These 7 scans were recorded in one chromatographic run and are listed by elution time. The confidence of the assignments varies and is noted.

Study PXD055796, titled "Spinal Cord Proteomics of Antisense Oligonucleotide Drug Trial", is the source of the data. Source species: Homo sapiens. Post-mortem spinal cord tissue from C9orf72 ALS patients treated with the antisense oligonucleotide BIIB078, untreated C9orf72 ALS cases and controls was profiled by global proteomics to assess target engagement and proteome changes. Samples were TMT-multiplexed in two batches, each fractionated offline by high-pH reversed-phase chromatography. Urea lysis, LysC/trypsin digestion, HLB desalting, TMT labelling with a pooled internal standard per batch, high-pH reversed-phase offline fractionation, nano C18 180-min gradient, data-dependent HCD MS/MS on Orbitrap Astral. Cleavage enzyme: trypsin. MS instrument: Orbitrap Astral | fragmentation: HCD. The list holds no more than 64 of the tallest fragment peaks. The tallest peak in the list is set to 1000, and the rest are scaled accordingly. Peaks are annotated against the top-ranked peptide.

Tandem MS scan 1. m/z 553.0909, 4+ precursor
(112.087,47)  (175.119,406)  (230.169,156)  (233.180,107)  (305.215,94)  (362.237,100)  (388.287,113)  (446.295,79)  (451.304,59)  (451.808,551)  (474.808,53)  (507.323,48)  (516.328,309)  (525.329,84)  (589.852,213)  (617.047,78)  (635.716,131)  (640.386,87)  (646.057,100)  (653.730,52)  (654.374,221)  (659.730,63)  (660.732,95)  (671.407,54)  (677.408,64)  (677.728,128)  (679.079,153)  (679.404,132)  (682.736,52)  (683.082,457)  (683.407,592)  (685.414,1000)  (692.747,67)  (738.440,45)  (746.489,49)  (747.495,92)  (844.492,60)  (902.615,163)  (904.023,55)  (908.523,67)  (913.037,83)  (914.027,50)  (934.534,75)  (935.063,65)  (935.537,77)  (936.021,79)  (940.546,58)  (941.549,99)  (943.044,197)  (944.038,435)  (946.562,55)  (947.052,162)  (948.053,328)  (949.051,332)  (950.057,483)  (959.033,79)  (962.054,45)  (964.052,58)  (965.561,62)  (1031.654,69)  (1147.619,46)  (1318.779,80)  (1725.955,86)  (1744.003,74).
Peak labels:
175.12 y1 +R
902.62 y5
451.81 y5++
1031.65 y6 +E
516.33 y6++
1318.78 y9 +GTE
362.24 b1 +(tmtpro)-G
446.30 b3++ +PK(tmtpro)
474.81 b4++ +G
525.33 b5++ +T
589.85 b6++ +E
654.37 b7++ +E
646.06 b10+++ +PVK(tmtpro)
679.08 b11+++ +V
507.32 y6-H2O++
112.09 imm R-NH3
305.22 whole tag
Peptide: (tmtpro)-GPK(tmtpro)GTEEPVK(tmtpro)VR (secure)
Protein: Filamin-C (FLNC, Q14315)
Organism: Homo sapiens
Stretches of unproven order: P2-K3, P8-K10

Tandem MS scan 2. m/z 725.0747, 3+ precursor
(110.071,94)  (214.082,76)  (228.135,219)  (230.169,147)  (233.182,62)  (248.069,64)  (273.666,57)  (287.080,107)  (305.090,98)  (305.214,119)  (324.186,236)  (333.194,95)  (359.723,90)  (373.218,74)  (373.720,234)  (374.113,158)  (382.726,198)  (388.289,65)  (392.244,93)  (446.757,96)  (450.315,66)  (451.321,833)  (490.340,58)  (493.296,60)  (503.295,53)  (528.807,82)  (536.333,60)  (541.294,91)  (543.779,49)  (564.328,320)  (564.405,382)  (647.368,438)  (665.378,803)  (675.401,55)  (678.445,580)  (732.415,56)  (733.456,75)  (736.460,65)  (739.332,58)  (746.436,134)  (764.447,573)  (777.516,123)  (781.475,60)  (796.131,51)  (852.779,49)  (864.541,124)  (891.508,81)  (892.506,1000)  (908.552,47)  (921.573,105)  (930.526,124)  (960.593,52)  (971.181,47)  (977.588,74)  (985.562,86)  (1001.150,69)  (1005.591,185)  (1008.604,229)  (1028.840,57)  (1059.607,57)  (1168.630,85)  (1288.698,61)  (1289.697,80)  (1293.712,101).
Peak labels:
451.32 y1 +K(tmtpro)
564.41 y2 +L
678.45 y3 +N
777.52 y4 +V
864.54 y5 +S
921.57 y6 +G
1008.60 y7 +S
1168.63 y8 +C(cam)
392.24 b1 +(tmtpro)-S
493.30 b2 +T
564.33 b3 +A
665.38 b4 +T
764.45 b5 +V
892.51 b6 +Q
1005.59 b7 +I
647.37 b4-H2O
746.44 b5-H2O
536.33 a3
228.14 int(VQ)
248.07 int(C(cam)S)
287.08 int(C(cam)SG-H2O)
305.09 int(C(cam)SG)
305.21 whole tag
Peptide: (tmtpro)-STATVQIC(cam)SGSVNLK(tmtpro) (secure)
Protein: Protein odr-4 homolog (ODR4, Q5SWX8)
Organism: Homo sapiens
Stretches of unproven order: none

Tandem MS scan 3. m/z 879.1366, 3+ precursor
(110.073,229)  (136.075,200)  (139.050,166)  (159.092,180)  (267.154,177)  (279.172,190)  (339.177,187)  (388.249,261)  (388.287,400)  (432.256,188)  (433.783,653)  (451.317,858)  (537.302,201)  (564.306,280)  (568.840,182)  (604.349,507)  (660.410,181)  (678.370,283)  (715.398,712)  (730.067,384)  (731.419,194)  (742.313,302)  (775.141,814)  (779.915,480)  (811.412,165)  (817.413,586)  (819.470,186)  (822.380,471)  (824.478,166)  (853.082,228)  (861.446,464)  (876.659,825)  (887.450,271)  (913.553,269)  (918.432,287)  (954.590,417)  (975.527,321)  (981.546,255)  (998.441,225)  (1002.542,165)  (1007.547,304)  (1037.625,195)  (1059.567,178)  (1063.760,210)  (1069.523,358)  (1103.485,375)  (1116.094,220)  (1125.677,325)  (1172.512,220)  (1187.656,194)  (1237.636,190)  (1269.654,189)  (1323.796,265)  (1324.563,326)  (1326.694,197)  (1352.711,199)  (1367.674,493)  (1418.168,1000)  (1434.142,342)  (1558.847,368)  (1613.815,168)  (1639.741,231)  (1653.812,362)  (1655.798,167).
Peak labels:
451.32 y1 +K(tmtpro)
1655.80 y12
1037.63 b4
715.40 b8++
1558.85 b9 +E
779.92 b9++
861.45 b10++ +Y
604.35 b6-H2O++
678.37 b7-NH3++
136.08 imm Y
159.09 imm W
Peptide: (tmtpro)-QK(tmtpro)DGTSFGEYGGWYK(tmtpro) (probable)
Protein: Kinesin light chain 1 (KLC1, Q07866)
Organism: Homo sapiens
Stretches of unproven order: Q1-D3, T5-G8, G11-Y14

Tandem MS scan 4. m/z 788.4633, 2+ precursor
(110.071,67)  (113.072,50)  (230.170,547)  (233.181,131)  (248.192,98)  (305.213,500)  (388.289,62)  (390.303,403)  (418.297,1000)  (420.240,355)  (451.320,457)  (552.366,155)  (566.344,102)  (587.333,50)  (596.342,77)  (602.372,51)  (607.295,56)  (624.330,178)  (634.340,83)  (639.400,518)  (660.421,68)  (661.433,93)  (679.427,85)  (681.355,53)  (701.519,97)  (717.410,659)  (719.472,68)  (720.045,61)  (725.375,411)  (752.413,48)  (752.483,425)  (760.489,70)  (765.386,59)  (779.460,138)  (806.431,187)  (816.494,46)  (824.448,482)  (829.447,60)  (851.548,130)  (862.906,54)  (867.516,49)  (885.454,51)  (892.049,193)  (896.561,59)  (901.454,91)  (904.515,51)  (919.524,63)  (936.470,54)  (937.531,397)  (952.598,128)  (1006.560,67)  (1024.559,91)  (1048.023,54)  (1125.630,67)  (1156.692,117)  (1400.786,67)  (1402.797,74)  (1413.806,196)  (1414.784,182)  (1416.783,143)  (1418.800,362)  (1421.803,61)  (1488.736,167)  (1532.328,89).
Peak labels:
552.37 y2 +K(tmtpro)T
639.40 y3 +S
752.48 y4 +I
851.55 y5 +V
952.60 y6 +T
1156.69 y8 +GF
420.24 b1 +(tmtpro)-D
624.33 b3 +GF
725.38 b4 +T
824.45 b5 +V
937.53 b6 +I
1024.56 b7 +S
806.43 b5-H2O
919.52 b6-H2O
1006.56 b7-H2O
596.34 a3
779.46 precursor-H2O++
305.21 whole tag
Peptide: (tmtpro)-DGFTVISK(tmtpro)T (uncertain); (tmtpro)-DGTFVISK(tmtpro)T (outside chance)
These differ by one swap of neighbours.

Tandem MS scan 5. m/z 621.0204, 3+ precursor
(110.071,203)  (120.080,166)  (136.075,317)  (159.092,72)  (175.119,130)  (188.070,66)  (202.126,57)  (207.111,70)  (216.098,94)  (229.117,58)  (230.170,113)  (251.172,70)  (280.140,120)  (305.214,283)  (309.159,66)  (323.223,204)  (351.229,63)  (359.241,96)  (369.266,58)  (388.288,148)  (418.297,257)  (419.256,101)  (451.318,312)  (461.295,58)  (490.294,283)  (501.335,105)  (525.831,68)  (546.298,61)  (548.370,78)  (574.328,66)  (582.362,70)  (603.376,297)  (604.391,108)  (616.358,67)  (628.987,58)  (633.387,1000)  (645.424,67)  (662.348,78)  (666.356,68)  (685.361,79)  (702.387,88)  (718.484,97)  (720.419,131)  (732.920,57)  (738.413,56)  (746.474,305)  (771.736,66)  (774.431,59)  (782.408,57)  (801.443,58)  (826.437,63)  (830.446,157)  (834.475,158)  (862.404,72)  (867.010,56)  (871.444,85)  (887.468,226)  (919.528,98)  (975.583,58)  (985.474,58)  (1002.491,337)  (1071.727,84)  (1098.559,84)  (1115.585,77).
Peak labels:
175.12 y1 +R
359.24 y3 +AL
574.33 y5 +NT
702.39 y6 +Q
830.45 y8 +GA
887.47 y9 +G
1002.49 y10 +D
1115.59 y11 +L
418.30 b1 +(tmtpro)-L
633.39 b3 +TN
746.47 b4 +I
685.36 y6-NH3
985.47 y10-NH3
1098.56 y11-NH3
501.34 b2-H2O
616.36 b3-NH3
305.21 whole tag
Peptide: (tmtpro)-LTNILDGGAQNTALR (secure)
Protein: Peroxisomal acyl-coenzyme A oxidase 2 (ACOX2, Q99424)
Organism: Homo sapiens
Stretches of unproven order: T2-N3, G8-A9, N11-T12, A13-L14

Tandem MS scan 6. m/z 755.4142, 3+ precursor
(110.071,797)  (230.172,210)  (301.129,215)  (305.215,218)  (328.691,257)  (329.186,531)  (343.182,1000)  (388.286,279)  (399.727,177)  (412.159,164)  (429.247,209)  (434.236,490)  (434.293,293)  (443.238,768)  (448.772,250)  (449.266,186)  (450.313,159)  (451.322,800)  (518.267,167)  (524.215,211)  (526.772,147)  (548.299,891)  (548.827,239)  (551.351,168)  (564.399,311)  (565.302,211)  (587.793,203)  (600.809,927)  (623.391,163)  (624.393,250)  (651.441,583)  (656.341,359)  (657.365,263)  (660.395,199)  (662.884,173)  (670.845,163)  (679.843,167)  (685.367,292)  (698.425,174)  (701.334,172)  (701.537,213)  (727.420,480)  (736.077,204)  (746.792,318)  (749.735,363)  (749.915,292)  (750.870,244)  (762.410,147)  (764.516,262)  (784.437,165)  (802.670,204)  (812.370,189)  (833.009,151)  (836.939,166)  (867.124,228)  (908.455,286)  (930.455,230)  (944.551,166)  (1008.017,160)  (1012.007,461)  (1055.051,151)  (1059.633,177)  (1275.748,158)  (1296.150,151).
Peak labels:
451.32 y1 +K(tmtpro)
564.40 y2 +I
651.44 y3 +S
764.52 y4 +L
548.30 b2 +(tmtpro)-QD
685.37 b3 +H
343.18 b3++
399.73 b4++ +L
443.24 b5++ +S
600.81 b7++ +WE
750.87 b9++ +WN
434.29 y1-NH3
434.24 b5-H2O++
657.37 a3
749.74 precursor-NH3+++
301.13 int(WN)
110.07 imm H
305.22 whole tag
Peptide: (tmtpro)-QDHLSWEWNLSIK(tmtpro) (secure)
Protein: Rho GDP-dissociation inhibitor 2 (ARHGDIB, P52566)
Organism: Homo sapiens
Stretches of unproven order: Q1-D2, W6-E7, W8-N9

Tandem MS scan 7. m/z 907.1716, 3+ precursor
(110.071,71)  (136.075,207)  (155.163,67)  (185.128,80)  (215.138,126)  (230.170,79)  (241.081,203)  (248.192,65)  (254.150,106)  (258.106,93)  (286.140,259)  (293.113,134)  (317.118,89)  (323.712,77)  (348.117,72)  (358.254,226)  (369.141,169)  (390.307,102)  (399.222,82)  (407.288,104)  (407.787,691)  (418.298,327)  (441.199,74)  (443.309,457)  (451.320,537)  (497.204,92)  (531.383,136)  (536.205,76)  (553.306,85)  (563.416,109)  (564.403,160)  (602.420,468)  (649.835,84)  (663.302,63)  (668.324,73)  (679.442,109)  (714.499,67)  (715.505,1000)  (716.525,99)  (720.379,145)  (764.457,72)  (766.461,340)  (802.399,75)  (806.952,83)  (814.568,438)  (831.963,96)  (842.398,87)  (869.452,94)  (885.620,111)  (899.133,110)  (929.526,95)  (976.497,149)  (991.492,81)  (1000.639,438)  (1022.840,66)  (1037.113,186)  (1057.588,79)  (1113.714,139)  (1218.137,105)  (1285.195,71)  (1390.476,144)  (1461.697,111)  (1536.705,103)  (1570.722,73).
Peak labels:
451.32 y1 +K(tmtpro)
564.40 y2 +L
766.46 y4 +SD
929.53 y5 +Y
1057.59 y6 +Q
418.30 b1 +(tmtpro)-L
531.38 b2 +L
602.42 b3 +A
715.51 b4 +I
814.57 b5 +V
885.62 b6 +A
1000.64 b7 +D
1113.71 b8 +L
390.31 a1
185.13 int(LA)
258.11 int(EQ)
286.14 int(VAD)
293.11 int(YE)
399.22 int(IVAD)
136.08 imm Y
Peptide: (tmtpro)-LLAIVADLYEQEQYSDLK(tmtpro) (secure)
Protein: Rabankyrin-5 (ANKFY1, Q9P2R3)
Organism: Homo sapiens
Stretches of unproven order: Y9-E12, S15-D16